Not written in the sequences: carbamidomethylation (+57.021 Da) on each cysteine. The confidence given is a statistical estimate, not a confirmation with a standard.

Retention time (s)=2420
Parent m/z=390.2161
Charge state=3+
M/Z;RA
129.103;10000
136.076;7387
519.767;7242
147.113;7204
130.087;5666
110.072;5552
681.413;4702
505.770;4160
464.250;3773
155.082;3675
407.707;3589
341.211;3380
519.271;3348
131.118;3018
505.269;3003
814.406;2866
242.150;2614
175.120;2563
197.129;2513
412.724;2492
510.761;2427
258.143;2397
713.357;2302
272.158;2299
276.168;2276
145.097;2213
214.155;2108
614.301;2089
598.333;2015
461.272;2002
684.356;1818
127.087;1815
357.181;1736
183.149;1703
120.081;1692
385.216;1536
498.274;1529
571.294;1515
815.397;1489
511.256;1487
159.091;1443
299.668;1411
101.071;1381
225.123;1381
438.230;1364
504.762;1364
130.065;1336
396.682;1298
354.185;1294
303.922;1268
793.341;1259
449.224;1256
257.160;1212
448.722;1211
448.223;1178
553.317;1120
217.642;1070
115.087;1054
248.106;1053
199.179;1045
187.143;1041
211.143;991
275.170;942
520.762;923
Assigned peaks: 147.113 = y1 | 461.272 = y4 | 598.333 = y5 | 299.668 = y5++ | 713.357 = y6 | 357.181 = y6++ | 814.406 = y7 | 407.707 = y7++ | 464.250 = y8++ | 242.150 = b2 | 129.103 = y1-H2O | 130.087 = y1-NH3 | 519.271 = y9-H2O++ | 519.767 = y9-NH3++ | 225.123 = b2-NH3 | 214.155 = a2 | 101.071 = imm. Q | 110.072 = imm. H
Sequences that fit:
1. IQLTDHTNVK, probability 99%
Molecular formula: C50H85N15O17; Backbone bonds with an ion: 6 of 9; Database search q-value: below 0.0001; From protein: Dipeptidyl peptidase 4 (Dpp4, P28843); Location: 428-437; Taxon: Mus musculus; Measured neutral mass: 1167.626 Da; Order taken from the database: I1-Q2, T7-V9

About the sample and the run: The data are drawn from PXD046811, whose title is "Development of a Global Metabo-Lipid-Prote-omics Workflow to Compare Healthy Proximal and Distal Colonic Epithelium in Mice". Organism of origin: Mus musculus. Sample details: genotype: wild type; health: healthy. enzyme=trypsin. Instrument: Q Exactive HF-X (fragmentation by HCD).